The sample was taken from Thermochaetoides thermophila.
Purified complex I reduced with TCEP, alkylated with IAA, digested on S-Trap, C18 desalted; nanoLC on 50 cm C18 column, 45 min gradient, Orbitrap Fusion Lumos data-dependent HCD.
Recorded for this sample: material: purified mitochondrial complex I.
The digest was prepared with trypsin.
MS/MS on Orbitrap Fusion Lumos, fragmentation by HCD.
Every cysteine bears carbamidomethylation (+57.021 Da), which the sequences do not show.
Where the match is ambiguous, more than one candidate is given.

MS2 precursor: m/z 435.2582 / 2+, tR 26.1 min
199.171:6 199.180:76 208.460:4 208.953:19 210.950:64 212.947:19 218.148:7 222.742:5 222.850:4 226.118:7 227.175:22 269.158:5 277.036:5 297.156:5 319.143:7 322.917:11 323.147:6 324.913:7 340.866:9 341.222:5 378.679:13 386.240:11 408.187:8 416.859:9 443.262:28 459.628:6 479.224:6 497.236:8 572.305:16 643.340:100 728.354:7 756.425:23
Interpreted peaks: [(218.148, "y2"), (386.240, "y4"), (443.262, "y5"), (572.305, "y6"), (643.340, "y7"), (756.425, "y8"), (227.175, "b2"), (199.180, "a2"), (226.118, "internal GPA"), (297.156, "internal GPAA")]
Top hit: LLAEGPAAK, firm, 99%
Modified residues: none; Formula: C39H68N10O12; Theoretical neutral mass: 868.5018 Da; Explained intensity: 56%; Bond coverage: 6 of 8; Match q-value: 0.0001; Protein match: Putative suppressor of profilin protein (CTHT_0036620, G0S7K3); Protein's organism: Chaetomium thermophilum; Observed mass: 868.502 Da